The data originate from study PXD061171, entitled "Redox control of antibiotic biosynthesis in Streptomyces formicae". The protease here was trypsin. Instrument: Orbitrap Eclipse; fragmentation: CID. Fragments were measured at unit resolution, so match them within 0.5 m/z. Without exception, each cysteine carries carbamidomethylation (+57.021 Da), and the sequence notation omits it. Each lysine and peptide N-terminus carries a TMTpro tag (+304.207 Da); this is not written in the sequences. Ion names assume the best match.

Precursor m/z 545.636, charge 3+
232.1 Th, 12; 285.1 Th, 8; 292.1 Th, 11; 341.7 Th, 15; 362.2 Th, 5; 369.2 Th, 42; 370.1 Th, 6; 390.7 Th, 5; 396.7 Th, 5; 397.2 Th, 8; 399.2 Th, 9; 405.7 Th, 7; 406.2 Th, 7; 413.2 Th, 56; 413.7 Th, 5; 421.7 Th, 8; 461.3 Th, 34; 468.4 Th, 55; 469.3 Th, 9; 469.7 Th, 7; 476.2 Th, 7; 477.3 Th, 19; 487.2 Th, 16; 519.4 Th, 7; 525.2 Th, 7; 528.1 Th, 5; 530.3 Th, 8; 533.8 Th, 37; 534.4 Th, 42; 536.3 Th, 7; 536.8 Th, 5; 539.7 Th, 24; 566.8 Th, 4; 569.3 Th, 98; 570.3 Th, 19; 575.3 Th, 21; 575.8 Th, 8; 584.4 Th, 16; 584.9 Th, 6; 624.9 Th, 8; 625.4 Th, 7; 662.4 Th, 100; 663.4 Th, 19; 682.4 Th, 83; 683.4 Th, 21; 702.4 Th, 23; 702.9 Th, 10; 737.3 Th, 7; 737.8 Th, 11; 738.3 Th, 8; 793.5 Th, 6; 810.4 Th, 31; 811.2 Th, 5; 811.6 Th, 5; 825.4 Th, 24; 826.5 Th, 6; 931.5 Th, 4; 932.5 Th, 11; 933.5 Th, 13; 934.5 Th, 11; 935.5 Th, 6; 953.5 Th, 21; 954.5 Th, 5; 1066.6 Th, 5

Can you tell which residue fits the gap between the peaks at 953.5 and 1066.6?
They sit 113.1 apart, and that matches leucine or isoleucine (L/I) (residue mass 113.1).

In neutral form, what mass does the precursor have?
Applying (m/z − 1.00728) × 3 yields 1633.886 Da.

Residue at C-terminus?
Arginine, written R.

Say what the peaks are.
y(2) (232.1); y(6)²⁺ (341.7); b(1) (362.2); y(3) (369.2); y(3) iso1 (370.1); y(7)-H2O²⁺ (396.7); y(7)²⁺ (405.7); b(5)²⁺ (413.2); b(2) (461.3); y(4) or b(6)-H2O²⁺ (468.4); b(6)²⁺ (477.3); y(8)²⁺ (487.2); b(3)-H2O (530.3); b(7)²⁺ (533.8); precursor-H2O³⁺ (539.7); y(5) (569.3); y(5) iso1 (570.3); b(8)-H2O²⁺ (575.3); b(8)²⁺ (584.4); b(9)-H2O²⁺ (624.9); b(4) (662.4); b(4) iso1 (663.4); y(6) (682.4); y(6) iso1 (683.4); b(10)²⁺ (702.4); y(7) (810.4); y(7) iso1 (811.2); b(5) (825.4); b(5) iso1 (826.5); b(6) (953.5); b(6) iso1 (954.5); b(7) (1066.6)

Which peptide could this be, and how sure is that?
{"GVSNYQLTVHGR": "99%"}

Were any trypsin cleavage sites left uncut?
None were missed.